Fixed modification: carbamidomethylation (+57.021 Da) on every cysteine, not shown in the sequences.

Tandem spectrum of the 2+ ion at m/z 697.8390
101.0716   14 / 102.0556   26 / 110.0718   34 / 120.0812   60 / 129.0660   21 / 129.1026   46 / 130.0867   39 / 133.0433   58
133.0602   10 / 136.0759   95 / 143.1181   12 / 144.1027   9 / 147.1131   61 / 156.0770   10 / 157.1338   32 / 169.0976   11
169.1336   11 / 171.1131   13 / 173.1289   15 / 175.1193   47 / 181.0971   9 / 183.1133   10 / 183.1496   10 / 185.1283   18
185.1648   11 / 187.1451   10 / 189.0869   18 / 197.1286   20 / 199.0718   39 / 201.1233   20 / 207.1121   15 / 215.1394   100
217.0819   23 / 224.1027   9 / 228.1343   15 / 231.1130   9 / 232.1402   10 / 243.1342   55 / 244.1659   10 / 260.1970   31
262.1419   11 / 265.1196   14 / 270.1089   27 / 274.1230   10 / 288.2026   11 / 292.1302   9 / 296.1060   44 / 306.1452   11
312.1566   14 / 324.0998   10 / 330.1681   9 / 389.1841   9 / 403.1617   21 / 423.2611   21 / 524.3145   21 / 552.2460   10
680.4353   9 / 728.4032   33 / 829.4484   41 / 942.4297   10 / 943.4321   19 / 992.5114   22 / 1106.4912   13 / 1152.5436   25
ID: LECYTGFTYLK
Est. probability: 0.99
Lower-ranked matches: none in contention
Formula: C65H95N13O19S
Mass error: +3.3 ppm
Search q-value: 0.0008
Protein: Activin_recp domain-containing protein (CELE_Y106G6D.8, Q7K7C1)
Residues: 19-29
Organism: Caenorhabditis elegans
Termini: one end was not made by the enzyme
Order not fixed by the main ion series: L1-E2, G6-F7
Assigned peaks: 147.1131 y(1), 260.1970 y(2), 423.2611 y(3), 524.3145 y(4), 728.4032 y(6), 829.4484 y(7), 992.5114 y(8), 1152.5436 y(9), 243.1342 b(2), 403.1617 b(3), 129.1026 y(1)-H2O, 130.0867 y(1)-NH3, 215.1394 a(2), 265.1196 internal YT, 296.1060 internal CY-CO, 306.1452 internal TGF, 324.0998 internal CY, 102.0556 immonium E, 120.0812 immonium F, 133.0433 immonium C(cam), 136.0759 immonium Y

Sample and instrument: Species in the dataset: Caenorhabditis elegans and Homo sapiens. The proteins had been digested by trypsin. The instrument was Q Exactive HF, and the fragmentation method was HCD.